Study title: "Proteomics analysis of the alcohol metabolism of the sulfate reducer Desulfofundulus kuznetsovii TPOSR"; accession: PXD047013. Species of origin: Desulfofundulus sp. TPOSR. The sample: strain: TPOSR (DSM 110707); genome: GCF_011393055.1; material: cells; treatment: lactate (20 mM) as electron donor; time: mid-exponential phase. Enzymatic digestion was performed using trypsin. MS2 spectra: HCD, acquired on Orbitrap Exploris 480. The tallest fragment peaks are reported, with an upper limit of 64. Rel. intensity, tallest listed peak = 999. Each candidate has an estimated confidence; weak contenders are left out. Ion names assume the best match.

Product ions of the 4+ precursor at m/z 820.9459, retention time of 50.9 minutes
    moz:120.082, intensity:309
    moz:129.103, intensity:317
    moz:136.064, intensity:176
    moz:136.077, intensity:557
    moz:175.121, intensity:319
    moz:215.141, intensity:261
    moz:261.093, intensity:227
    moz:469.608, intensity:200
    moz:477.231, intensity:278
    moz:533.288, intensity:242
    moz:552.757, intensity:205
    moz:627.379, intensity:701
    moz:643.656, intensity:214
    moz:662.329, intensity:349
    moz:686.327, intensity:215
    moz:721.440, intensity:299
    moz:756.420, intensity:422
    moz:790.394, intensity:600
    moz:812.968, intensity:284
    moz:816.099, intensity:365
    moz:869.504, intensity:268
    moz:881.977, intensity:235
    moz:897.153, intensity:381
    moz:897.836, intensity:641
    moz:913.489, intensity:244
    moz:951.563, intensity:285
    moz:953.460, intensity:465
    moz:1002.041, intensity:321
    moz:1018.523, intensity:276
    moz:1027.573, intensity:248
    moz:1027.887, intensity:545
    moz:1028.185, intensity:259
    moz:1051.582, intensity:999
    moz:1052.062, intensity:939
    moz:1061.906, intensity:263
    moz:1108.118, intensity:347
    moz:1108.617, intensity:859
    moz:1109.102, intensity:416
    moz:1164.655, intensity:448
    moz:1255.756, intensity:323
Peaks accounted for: 175.12 y1, 533.29 y4, 662.33 y5, 790.39 y6, 953.46 y7, 477.23 y7^2+, 897.15 y22^3+, 1027.57 y25^3+, 1002.04 b17^2+, 1051.58 b18^2+, 1108.12 b19^2+, 1164.66 b20^2+, 136.08 imm. Y, 1108.62 b19^2+ isotope
ID: VTYLDPRLEPILRDTYGVILYQEQVMR, fairly high, 90%
Modifications: none
Molecular formula: C149H238N38O43S
Monoisotopic mass: 3279.7326 Da
Cleavages seen: 10 of 26
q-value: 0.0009
Precursor neutral mass: 3279.754 Da
Residues the ladder does not order: V1-T2, Y3-D5, P6-G17, Q24-M26